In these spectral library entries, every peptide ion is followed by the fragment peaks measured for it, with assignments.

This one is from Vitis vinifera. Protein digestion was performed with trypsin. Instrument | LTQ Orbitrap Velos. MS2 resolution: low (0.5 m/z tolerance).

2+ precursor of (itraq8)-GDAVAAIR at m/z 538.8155
143.09 2
147.11 2
156.11 2
157.12 6 y1-H2O
158.09 4
159.11 2
163.11 2
175.12 28 y1
185.13 2
201.18 12
203.18 7
205.19 3
219.21 6
221.20 4
242.15 3
244.09 3
246.17 4
271.18 7 y2-NH3
274.65 2
288.21 4 y2
305.23 3
324.24 3
330.12 2
342.23 4 y3-NH3
359.22 4 y3
362.27 7 b1
413.26 3 y4-NH3
420.35 3
430.30 6 y4
444.59 10
445.79 18
451.30 2
477.30 35 b2
485.24 3
500.18 2
520.32 5 a3
521.31 3
529.58 16
530.35 4
532.91 2
548.29 17 b3
600.41 61 y6
619.37 3 a4
647.38 17 b4
658.52 3
698.40 2 y7-NH3
715.48 9 y7
718.42 20 b5
734.52 2
755.48 3
772.49 100 b6-NH3
789.49 19 b6
831.62 3
856.51 7
858.51 14
901.78 2
902.62 7 b7
912.58 7
916.57 7
918.60 4
928.53 10
930.55 25
934.56 24
936.57 12
How sure: fairly confident